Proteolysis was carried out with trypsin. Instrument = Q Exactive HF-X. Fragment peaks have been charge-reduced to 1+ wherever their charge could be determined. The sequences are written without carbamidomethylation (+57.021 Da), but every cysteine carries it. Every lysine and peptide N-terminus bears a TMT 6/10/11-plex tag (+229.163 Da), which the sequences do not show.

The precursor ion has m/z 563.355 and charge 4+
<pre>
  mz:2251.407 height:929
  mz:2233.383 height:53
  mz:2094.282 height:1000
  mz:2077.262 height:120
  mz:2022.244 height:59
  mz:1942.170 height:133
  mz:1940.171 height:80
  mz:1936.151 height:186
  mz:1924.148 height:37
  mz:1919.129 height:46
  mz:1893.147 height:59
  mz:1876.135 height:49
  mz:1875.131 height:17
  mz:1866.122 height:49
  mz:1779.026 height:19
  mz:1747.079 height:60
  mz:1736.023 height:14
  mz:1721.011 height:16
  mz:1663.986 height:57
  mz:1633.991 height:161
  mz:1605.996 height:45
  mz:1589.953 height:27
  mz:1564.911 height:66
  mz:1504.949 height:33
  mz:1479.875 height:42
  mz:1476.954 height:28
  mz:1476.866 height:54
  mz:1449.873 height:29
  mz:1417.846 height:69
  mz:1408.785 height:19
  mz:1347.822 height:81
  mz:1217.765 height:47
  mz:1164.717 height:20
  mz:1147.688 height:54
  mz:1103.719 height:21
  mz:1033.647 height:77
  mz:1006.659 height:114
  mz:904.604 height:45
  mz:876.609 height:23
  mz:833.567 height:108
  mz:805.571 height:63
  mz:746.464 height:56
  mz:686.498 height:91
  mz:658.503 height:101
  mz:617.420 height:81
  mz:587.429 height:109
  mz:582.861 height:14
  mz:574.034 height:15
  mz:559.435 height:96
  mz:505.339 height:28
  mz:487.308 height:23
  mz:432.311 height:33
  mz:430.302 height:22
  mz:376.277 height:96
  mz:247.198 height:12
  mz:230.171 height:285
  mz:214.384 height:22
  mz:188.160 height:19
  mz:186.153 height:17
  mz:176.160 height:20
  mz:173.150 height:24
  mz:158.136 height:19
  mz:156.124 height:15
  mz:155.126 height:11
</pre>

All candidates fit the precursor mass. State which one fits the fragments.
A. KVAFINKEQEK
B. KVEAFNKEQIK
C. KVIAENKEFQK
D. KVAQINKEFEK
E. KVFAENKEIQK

Choice E, KVFAENKEIQK.

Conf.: 0.99
Assigned peaks:
- 230.171: tag ion
- 376.277: y1
- 487.308: y2-NH3
- 559.435: a1
- 587.429: b1
- 617.420: y3
- 658.503: a2
- 686.498: b2
- 746.464: y4
- 805.571: a3
- 833.567: b3
- 876.609: a4
- 904.604: b4
- 1033.647: b5
- 1103.719: y5
- 1147.688: b6
- 1217.765: y6
- 1417.846: y8
- 1476.954: a7
- 1504.949: b7
- 1564.911: y9
- 1605.996: a8
- 1633.991: b8
- 1663.986: y10
- 1747.079: b9
- 1875.131: b10